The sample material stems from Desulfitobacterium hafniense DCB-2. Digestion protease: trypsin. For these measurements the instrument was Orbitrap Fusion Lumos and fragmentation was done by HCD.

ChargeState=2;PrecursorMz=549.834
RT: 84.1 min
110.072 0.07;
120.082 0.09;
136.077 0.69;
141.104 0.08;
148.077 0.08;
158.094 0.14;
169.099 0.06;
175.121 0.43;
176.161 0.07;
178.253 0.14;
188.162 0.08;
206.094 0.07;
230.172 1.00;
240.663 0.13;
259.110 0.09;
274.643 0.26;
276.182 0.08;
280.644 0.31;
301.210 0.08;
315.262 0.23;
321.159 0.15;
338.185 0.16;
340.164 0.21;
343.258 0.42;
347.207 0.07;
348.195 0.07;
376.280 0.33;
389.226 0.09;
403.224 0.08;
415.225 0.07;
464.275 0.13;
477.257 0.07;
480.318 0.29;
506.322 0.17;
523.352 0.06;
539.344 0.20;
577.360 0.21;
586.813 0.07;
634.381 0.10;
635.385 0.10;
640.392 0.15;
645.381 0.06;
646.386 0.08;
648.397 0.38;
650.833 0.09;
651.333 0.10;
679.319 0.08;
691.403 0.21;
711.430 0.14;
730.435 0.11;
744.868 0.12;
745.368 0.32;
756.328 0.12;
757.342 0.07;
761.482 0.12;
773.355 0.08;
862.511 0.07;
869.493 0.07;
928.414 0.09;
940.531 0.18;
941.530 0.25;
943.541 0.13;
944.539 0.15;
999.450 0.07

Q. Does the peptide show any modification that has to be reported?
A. Yes, it is modified: a TMT 6/10/11-plex tag on the N-terminus.

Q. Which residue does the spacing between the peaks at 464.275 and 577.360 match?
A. The difference is 113.085, which corresponds to leucine or isoleucine (L/I), residue mass 113.084.

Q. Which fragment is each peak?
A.
- Imm-Y, 136.077
- y1-NH3, 158.094
- y1, 175.121
- whole tag, 230.172
- b1, 301.210
- y2-NH3, 321.159
- y2, 338.185
- internal YLA, 348.195
- b2, 464.275
- b3, 577.360
- b4, 648.397
- b5, 761.482

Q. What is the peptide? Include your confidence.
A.
  (+229.16)-AYLALYR, probability 98%